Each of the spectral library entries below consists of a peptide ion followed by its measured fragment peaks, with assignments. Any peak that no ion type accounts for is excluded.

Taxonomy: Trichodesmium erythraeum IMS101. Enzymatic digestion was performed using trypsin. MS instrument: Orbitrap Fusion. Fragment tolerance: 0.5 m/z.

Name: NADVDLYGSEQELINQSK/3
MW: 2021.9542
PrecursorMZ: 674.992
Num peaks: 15
136.0 57 imm Y
158.0 34 a2
186.0 56 b2
234.1 46 y2
459.1 42 b9-H2O^2 or y4-NH3
476.2 100 y4
515.2 29 b5
545.0 46 y9^2
588.2 27 y10^2 or b11-H2O^2
589.2 90 y5
590.2 35 y5 isotope
611.2 28 b6-NH3
702.3 62 y6
791.2 27 b7
848.3 34 b8
P(correct): 0.99